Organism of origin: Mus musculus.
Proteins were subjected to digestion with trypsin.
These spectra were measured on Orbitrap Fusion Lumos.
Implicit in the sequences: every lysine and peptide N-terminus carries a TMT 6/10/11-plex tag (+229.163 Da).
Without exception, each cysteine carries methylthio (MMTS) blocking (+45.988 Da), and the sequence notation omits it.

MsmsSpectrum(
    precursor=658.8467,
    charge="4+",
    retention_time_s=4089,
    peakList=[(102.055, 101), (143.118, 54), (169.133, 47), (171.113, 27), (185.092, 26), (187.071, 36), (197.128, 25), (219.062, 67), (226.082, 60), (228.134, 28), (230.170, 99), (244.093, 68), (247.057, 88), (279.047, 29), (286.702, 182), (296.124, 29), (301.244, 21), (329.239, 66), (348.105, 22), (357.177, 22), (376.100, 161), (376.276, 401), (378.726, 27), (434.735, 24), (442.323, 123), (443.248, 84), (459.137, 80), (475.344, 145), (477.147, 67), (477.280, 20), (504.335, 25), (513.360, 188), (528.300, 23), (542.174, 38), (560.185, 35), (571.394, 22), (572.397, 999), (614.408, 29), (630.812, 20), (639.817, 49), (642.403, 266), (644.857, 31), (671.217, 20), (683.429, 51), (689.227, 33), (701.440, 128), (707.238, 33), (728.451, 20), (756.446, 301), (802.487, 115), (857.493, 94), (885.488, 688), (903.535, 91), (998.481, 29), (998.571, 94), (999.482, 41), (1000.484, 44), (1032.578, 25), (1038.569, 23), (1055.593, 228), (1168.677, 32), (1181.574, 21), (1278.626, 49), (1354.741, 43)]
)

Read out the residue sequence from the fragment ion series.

At charge 4+, a precursor m/z of 658.8467 gives a neutral mass of 2631.358 Da.

y ions in order from the C-terminus, measured from water plus a proton (19.018):
y1 376.276: +357.258 = K(+229.16)
y2 475.344: +99.068 = V
y3 572.397: +97.053 = P
y4 701.440: +129.043 = E
y5 802.487: +101.047 = T
y6 903.535: +101.048 = T
y7 1032.578: +129.043 = E
y8 1181.574: +148.996 = C(+45.99)
y9 1278.626: +97.052 = P
Difference between MH+ and the last y ion: 1353.74 = residues left unassigned

Starting from a proton (1.007), the b series reads from the N-terminus:
b1 329.239: +328.232 = V with the terminal +229.16
b2 442.323: +113.084 = L/I
b3 513.360: +71.037 = A
b4 642.403: +129.043 = E
b5 756.446: +114.043 = N
b6 885.488: +129.042 = E
b7 998.571: +113.083 = L/I
b8 1055.593: +57.022 = G
b9 1168.677: +113.084 = L/I
b? 1354.741: +186.064 = a gap that may be W, or A + D, or E + G (this step gives no order)

The steps fix VLAENELGL<186.064>PCETTEPVK, where a mass stands for residues that they leave open. Mass does not tell L from I, so L stands for either.

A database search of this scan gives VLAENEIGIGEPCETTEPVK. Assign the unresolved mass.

Gap 186.064 -> GE (186.064)
Total: 2631.354 Da calculated, 2631.358 Da from the precursor.

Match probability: 0.99
Interpreted peaks: 102.055 is Imm-E, 143.118 is internal-IG-28, 169.133 is internal-PV-28, 171.113 is internal-IG, 187.071 is internal-GE, 197.128 is internal-PV, 219.062 is internal-PC-28, 226.082 is internal-EN-18, 228.134 is internal-GIG, 230.170 is intact tag, 244.093 is internal-EN, 247.057 is internal-PC, 279.047 is internal-CE, 286.702 is y3^2, 301.244 is a1, 329.239 is b1, 357.177 is internal-NEI, 376.100 is internal-EPC, 376.276 is y1, 442.323 is b2, 475.344 is y2, 477.147 is internal-PCET, 513.360 is b3, 572.397 is y3, 614.408 is a4, 630.812 is y9-18^2, 639.817 is y9^2, 642.403 is b4, 683.429 is y4-18, 701.440 is y4, 707.238 is internal-PCETTE, 728.451 is a5, 756.446 is b5, 802.487 is y5, 857.493 is a6, 885.488 is b6, 903.535 is y6, 998.571 is b7, 1032.578 is y7, 1038.569 is b8-17, 1055.593 is b8, 1168.677 is b9, 1181.574 is y8, 1278.626 is y9, 1354.741 is b11